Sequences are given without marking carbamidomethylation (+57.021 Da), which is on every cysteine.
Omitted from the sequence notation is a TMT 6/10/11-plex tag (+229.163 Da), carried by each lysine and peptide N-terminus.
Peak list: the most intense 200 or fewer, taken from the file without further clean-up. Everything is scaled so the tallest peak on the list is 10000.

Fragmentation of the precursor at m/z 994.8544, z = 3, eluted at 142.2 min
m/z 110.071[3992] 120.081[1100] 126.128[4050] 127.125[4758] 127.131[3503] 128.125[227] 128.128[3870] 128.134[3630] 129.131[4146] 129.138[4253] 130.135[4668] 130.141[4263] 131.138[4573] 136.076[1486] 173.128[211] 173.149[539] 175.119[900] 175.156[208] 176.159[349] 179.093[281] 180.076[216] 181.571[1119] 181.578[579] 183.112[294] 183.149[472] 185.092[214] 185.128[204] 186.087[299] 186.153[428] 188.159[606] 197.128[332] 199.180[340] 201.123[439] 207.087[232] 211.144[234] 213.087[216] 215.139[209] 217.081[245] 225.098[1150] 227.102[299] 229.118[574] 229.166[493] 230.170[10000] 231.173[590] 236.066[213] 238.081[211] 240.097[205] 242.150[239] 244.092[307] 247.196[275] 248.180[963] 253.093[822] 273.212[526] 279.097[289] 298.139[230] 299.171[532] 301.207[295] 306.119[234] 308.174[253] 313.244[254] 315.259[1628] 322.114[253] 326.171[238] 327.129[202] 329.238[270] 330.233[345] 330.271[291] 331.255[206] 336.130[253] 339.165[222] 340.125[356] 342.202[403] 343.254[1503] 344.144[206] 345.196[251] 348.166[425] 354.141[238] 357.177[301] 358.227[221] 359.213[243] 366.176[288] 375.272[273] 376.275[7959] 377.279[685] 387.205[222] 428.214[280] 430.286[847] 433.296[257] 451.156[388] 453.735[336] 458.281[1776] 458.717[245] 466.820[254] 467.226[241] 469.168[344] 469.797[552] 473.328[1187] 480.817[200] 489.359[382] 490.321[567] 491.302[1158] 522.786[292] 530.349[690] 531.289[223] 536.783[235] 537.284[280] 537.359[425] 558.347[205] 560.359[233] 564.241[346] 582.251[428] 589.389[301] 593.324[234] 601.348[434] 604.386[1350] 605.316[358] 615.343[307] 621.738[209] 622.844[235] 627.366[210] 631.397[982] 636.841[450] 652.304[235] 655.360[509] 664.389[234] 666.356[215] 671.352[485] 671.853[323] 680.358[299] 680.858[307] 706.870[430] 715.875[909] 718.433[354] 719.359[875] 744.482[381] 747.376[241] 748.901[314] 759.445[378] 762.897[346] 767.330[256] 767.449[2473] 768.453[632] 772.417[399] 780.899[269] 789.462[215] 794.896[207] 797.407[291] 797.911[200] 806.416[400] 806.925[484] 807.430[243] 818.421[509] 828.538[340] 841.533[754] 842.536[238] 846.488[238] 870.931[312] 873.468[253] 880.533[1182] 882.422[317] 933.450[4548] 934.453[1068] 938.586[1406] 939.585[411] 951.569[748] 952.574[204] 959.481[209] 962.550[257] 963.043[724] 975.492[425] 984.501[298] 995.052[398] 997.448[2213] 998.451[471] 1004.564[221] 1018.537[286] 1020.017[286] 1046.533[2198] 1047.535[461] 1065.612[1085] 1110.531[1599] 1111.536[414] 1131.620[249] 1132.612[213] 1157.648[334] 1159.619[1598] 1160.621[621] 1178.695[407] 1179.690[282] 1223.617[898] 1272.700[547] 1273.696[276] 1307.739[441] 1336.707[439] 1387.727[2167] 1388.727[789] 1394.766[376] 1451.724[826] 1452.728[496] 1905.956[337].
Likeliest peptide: LDM(ox)NYDLLLDHSEINAIYLDK - 99%
Chemical formula: C128[13C]8H214N28[15N]2O42S
Theoretical neutral mass: 2981.5462 Da
Precursor error: -1.6 ppm
Matched intensity: 69%
Bond coverage: 20 of 20
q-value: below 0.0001
Source protein: Testican-1 (Spock1, Q62288)
Residues: 259-279
Species: Mus musculus
Precursor neutral mass: 2981.541 Da
Order not fixed by the main ion series: none
Peak annotations: intact tag = 230.17 | y1+ = 376.28 | reporter ion = 127.13 | reporter ion = 130.14 | reporter ion = 131.14 | b6-CH4SO+ = 933.45 | reporter ion = 130.14 | reporter ion = 129.14 | reporter ion = 129.13 | reporter ion = 126.13 | Imm-H = 110.07 | reporter ion = 128.13 | reporter ion = 128.13 | reporter ion = 127.13 | y4+ = 767.45 | b6+ = 997.45 | b7-CH4SO+ = 1046.53 | b10-CH4SO+ = 1387.73 | b2+ = 458.28 | a1+ = 315.26 | b7+ = 1110.53 | b8-CH4SO+ = 1159.62 | b1+ = 343.25 | Imm-Y = 136.08 | y3+ = 604.39 | y5+ = 880.53 | y2+ = 491.30 | y7+ = 1065.61 | b6-CH4SO+ 13C = 934.45 | b8+ = 1223.62 | b4+ = 719.36 | a2+ = 430.29 | b10+ = 1451.72 | b10-CH4SO+ 13C = 1388.73 | y6+ = 951.57 | y1+ 13C = 377.28 | y4+ 13C = 768.45 | b8-CH4SO+ 13C = 1160.62 | intact tag 13C = 231.17 | b9-CH4SO+ = 1272.70 | internal INA = 299.17 | b5-CH4SO+ = 818.42 | b4-CH4SO+ = 655.36 | b10+ 13C = 1452.73 | b6+ 13C = 998.45 | b7-CH4SO+ 13C = 1047.54 | y9+ = 1307.74 | b9+ = 1336.71 | b7+ 13C = 1111.54 | y8+ = 1178.70 | internal DLL = 342.20 | y10+ = 1394.77 | b3+ = 605.32 | internal DHS = 340.13 | internal DHSE = 469.17 | b5+ = 882.42 | internal EIN = 357.18 | internal LDH = 366.18 | y8+ 13C = 1179.69 | internal EINA = 428.21 | b9-CH4SO+ 13C = 1273.70 | internal DHS-H2O = 322.11 | internal HSE-H2O = 336.13 | internal HSEI = 467.23 | internal HSE = 354.14 | reporter ion = 128.13 | internal EIN-H2O = 339.17 | b14++ = 959.48 | b11++ = 794.90 | y6+ 13C = 952.57

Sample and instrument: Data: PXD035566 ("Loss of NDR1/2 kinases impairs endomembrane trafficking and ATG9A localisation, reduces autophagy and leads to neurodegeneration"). Organism of origin: Mus musculus. Conditions of this sample: strain: C57BL/6J background; material: hippocampus; time: postnatal day 20; extract: total proteome (phospho-enrichment flow-through), high-pH reversed-phase fraction; tmt mix: 5 control and 5 Ndr1/2 double knockout hippocampi; fraction: high-pH fraction 4. The protease here was trypsin. The mass spectrometer used was Orbitrap Eclipse, with HCD as the fragmentation method.